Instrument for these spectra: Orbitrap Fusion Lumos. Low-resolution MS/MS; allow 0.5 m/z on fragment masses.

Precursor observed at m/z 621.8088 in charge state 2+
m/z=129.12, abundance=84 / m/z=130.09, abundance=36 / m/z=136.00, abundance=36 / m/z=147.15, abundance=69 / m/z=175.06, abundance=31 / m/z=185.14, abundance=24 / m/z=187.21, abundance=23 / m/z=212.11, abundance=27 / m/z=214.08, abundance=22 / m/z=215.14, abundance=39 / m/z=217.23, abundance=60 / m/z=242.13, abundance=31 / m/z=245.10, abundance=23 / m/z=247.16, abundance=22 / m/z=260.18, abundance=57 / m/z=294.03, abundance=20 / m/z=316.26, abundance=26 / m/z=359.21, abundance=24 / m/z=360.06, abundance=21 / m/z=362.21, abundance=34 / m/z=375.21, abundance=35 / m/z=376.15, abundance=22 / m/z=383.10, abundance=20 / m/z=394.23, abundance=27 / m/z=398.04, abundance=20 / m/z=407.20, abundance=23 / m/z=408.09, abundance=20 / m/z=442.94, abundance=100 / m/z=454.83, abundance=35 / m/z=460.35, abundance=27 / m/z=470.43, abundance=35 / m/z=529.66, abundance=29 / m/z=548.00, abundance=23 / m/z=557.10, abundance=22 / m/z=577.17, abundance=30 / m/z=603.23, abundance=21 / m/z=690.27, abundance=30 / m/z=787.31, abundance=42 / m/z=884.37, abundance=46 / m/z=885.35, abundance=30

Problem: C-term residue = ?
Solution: Lysine [K].

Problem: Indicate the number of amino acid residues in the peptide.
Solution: Length: 10 residues.

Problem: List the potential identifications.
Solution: RFS[Phospho]FGLPPNK
Confidence in the match: almost certain, 99%

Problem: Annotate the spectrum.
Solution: 129.12 = a1 or y1-H2O | 147.15 = y1 | 394.23 = b7-H3PO4(2+) | 442.94 = b8-H3PO4(2+) or a3 | 470.43 = y8(2+) | 577.17 = b5-H3PO4 | 690.27 = b6-H3PO4 | 787.31 = b7-H3PO4 | 884.37 = b8-H3PO4

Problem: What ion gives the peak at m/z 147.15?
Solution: m/z 147.15 is due to y1, that is, the last residue (K), charge 1+.

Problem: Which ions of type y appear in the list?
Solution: y1 and y8.